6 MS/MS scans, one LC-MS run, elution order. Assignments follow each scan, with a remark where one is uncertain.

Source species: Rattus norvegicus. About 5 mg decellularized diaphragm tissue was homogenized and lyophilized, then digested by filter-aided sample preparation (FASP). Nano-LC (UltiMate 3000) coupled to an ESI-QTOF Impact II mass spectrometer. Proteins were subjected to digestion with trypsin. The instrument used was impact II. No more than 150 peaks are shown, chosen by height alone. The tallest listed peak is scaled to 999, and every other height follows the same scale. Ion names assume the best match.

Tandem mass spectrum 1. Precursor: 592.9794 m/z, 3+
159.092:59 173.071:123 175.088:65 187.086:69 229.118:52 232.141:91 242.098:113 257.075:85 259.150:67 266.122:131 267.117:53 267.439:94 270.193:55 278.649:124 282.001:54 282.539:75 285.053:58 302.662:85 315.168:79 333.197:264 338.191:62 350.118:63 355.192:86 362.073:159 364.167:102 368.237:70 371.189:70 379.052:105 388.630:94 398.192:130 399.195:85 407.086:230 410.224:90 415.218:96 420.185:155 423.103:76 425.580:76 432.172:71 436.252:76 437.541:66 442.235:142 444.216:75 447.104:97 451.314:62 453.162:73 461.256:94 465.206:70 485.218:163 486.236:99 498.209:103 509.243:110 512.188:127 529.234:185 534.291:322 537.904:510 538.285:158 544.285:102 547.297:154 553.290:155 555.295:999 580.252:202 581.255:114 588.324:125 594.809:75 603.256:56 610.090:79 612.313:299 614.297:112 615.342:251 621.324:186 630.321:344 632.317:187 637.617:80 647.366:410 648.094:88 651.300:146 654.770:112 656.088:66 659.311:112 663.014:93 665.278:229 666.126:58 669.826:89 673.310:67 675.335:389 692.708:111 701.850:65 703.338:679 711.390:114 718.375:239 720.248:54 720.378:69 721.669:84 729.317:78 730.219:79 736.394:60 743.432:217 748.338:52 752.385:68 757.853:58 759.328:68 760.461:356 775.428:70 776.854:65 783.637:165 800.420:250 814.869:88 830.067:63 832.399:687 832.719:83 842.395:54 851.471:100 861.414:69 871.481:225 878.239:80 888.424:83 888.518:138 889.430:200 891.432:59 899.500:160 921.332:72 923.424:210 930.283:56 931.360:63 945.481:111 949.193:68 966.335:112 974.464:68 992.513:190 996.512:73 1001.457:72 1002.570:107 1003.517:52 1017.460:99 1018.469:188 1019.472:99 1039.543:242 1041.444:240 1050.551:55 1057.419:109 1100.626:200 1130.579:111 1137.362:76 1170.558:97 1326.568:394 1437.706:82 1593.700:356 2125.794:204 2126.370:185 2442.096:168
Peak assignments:
ion	m/z
y5	534.291
y6	647.366
y7	760.461
y8	888.518
b7	703.338
b8	889.430
b9(2+)	509.243
b10	1130.579
y7-NH3	743.432
y8-NH3	871.481
y8-NH3(2+)	436.252
y11-NH3(2+)	615.342
b6-H2O	614.297
immonium W	159.092
Likeliest peptide: RESGTTAWQLINSSVK
Certainty: 90%
PTMs: none | Source protein: Titin (Ttn, A0A8I5ZUN3) | Location: 29106-29121 | Protein's organism: Rattus norvegicus | Neutral mass: 1775.916 Da

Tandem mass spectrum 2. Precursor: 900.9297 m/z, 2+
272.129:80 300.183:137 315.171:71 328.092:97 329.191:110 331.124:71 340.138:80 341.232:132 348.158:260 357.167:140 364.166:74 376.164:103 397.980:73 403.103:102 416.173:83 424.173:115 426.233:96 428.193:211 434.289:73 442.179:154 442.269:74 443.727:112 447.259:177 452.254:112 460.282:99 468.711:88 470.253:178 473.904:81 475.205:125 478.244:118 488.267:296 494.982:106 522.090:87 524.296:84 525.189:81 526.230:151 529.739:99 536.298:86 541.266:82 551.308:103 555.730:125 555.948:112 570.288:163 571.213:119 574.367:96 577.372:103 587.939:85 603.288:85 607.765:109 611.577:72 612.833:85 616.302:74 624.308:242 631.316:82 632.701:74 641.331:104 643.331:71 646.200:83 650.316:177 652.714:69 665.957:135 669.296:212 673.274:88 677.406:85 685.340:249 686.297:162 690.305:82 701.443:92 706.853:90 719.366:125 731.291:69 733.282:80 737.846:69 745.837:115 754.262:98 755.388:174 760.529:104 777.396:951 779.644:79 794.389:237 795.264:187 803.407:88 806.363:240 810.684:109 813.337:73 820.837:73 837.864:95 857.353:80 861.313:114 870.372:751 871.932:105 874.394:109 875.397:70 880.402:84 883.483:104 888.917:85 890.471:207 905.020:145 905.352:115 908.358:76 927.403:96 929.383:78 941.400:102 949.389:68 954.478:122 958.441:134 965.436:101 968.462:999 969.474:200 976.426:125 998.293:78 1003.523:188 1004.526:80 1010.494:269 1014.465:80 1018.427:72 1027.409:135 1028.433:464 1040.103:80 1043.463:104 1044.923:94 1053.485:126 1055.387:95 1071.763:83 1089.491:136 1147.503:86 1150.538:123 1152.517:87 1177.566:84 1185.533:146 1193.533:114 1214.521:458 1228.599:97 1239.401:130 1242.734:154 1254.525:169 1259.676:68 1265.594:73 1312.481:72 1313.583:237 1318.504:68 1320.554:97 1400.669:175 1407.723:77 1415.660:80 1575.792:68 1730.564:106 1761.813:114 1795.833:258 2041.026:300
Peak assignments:
ion	m/z
y8	870.372
y9	941.400
y10	1028.433
y11	1214.521
y11(2+)	607.765
y12	1313.583
b5	488.267
y8-CH4SO	806.363
b5-H2O	470.253
Likeliest peptide: STVSLVWSAPM[+15.9949]YDGGSK
Certainty: 90%
PTMs: oxidation on M11 | Source protein: Titin (Ttn, A0A8I5ZUN3) | Location: 29278-29294 | Protein's organism: Rattus norvegicus | Neutral mass: 1799.845 Da

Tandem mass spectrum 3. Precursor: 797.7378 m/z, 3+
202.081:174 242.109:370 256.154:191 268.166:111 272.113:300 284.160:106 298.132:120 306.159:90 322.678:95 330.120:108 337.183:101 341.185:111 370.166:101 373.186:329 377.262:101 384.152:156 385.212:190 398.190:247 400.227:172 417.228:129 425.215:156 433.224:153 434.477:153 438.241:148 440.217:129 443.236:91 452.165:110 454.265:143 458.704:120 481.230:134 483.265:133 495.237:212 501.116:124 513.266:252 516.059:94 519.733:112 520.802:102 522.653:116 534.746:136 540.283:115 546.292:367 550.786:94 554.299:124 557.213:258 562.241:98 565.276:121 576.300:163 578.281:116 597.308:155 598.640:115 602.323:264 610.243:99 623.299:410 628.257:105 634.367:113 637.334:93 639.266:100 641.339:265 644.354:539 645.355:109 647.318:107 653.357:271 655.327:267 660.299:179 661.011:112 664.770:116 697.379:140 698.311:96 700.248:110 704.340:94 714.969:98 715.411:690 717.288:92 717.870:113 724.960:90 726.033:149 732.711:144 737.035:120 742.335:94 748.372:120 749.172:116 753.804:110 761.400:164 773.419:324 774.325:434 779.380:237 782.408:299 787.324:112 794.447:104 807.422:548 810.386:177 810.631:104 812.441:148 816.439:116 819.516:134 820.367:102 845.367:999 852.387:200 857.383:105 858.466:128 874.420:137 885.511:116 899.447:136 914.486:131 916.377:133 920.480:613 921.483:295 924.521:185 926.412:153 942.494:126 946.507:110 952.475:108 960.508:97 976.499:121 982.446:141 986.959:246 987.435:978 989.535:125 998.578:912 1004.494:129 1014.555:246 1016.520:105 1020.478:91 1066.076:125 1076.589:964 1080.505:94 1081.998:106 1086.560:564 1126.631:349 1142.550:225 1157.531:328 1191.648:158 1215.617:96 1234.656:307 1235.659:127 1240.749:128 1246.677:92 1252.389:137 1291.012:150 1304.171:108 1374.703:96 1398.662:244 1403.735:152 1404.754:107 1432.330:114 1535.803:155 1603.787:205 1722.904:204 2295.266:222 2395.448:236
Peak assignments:
ion	m/z
y3	400.227
y5	644.354
y5(2+)	322.678
y6	807.422
y9	1076.589
y11	1234.656
y12(2+)	653.357
b11	774.325
b12	845.367
b13	916.377
b14	987.435
b16	1157.531
b8-H2O	557.213
internal-PFQ	373.186
y5+i	645.355
y11+i	1235.659
Likeliest peptide: GAGGGM[+15.9949]GAGAAAAAVASAGVIYPFQPR
Certainty: 90%
PTMs: oxidation on M6 | Source protein: protein-lysine 6-oxidase (Loxl1, A6J500) | Location: 246-272 | Protein's organism: Rattus norvegicus | Neutral mass: 2390.192 Da

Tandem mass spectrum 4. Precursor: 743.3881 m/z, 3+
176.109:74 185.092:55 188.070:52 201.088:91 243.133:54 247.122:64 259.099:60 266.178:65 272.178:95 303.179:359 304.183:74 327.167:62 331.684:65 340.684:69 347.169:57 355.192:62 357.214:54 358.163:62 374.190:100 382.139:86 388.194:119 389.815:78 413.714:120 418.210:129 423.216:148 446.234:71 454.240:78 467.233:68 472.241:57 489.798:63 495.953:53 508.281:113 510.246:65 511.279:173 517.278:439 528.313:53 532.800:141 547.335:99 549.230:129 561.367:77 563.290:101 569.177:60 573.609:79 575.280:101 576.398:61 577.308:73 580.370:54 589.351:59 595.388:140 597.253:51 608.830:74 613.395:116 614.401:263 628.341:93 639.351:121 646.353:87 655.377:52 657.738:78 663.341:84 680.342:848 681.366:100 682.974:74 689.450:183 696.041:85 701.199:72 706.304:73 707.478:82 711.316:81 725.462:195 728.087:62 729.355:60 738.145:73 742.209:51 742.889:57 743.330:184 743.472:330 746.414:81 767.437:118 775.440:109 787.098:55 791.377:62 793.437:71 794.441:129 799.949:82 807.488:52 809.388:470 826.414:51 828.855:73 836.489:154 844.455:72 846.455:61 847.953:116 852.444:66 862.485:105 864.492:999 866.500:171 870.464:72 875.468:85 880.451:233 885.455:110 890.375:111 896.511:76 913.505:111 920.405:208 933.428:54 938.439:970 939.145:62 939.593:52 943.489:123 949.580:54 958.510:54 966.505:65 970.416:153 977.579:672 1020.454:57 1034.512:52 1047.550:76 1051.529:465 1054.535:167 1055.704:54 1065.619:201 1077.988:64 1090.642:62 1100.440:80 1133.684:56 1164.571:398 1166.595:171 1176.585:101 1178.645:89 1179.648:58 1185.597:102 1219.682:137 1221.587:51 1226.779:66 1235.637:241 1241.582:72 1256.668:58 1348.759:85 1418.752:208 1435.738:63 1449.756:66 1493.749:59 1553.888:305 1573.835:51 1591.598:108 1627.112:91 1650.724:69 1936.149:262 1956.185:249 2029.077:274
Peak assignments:
ion	m/z
y2	303.179
y3	418.210
y4	517.278
y5	680.342
y6	809.388
y7	938.439
y8	1051.529
y10	1235.637
y12	1435.738
b2	201.088
b9	880.451
y6-H2O	791.377
y7-H2O	920.405
y12-NH3	1418.752
y2+i	304.183
Likeliest peptide: EAPPSPLTSLALLEEYVDQR
Certainty: 99%
PTMs: none | Source protein: Elastin microfibril interfacer 3 (Emilin3, D3ZQ65) | Location: 322-341 | Protein's organism: Rattus norvegicus | Neutral mass: 2227.142 Da

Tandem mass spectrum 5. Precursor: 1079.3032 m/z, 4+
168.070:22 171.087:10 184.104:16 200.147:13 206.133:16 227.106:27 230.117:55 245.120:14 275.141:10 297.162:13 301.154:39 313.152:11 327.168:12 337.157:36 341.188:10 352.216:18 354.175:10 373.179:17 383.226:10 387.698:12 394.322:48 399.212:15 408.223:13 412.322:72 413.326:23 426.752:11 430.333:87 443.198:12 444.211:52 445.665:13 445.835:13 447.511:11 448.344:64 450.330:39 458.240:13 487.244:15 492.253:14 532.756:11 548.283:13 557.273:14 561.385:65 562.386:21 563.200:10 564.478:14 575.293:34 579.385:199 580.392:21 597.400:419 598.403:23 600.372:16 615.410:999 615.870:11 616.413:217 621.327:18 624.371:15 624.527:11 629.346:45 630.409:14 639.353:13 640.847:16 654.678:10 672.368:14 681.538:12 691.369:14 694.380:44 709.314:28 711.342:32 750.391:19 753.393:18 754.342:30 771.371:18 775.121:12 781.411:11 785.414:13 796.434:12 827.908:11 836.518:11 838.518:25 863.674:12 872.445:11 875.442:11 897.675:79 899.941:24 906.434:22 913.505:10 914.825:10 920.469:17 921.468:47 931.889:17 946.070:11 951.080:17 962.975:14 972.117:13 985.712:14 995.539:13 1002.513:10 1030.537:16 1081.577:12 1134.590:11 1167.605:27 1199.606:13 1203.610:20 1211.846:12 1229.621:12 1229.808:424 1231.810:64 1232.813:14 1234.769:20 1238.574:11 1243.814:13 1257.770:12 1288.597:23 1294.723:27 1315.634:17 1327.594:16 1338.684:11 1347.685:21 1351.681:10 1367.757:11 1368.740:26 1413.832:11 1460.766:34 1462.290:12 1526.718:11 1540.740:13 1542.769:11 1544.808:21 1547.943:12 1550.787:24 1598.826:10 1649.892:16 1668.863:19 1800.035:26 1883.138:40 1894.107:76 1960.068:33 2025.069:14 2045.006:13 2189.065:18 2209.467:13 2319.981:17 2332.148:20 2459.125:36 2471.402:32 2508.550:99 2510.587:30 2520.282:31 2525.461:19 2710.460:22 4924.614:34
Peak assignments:
ion	m/z
y5	694.380
y7	920.469
y10	1203.610
y12	1347.685
y13	1460.766
y15	1668.863
y22	2332.148
b2	245.120
b3	373.179
b4	444.211
b14	1542.769
y8-NH3	1002.513
b2-H2O	227.106
b7-H2O	771.371
b12-H2O	1338.684
Likeliest peptide: [+42.0106]-TTQAPTFTQPLQSVVVLEGSAATFEAHISGSPVPEVSWFR
Certainty: 60%
Neutral mass: 4313.184 Da

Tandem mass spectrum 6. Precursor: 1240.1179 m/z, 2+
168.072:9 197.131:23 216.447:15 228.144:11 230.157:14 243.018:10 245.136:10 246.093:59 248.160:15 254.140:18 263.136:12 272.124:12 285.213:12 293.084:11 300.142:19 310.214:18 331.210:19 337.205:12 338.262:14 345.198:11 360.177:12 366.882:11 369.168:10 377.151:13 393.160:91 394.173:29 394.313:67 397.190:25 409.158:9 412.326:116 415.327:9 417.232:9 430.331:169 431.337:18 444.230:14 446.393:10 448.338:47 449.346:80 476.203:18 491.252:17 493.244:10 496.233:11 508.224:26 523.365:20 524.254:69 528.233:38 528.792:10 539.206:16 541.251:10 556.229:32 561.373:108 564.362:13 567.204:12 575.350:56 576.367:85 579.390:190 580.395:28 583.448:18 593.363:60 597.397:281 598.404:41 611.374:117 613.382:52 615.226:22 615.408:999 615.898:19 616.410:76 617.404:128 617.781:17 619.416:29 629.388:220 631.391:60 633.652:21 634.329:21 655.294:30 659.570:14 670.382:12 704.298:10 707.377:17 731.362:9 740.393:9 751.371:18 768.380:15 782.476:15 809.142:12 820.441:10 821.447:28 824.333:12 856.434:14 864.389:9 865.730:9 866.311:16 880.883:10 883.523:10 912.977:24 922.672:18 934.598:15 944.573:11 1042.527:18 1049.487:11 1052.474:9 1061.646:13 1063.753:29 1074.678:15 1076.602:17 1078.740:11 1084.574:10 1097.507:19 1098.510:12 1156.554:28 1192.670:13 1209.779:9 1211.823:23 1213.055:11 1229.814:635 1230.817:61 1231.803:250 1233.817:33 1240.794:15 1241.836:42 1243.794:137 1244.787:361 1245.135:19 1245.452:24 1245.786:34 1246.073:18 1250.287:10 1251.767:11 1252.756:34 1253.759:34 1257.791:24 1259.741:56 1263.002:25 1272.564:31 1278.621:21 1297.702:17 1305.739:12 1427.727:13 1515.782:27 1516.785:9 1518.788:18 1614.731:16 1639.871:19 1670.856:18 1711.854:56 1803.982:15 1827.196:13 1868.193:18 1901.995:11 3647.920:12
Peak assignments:
ion	m/z
y2	248.160
y6	820.441
y14	1711.854
y14(2+)	856.434
y15(2+)	912.977
b2	246.093
b3	393.160
b4	556.229
b5	655.294
b6	768.380
b4-NH3	539.206
a4	528.233
Likeliest peptide: MNFYVLPVFNVDGYIWSWTK
Certainty: 90%
PTMs: none | Source protein: Mast cell carboxypeptidase A (Cpa3, P21961) | Location: 205-224 | Protein's organism: Rattus norvegicus | Neutral mass: 2478.221 Da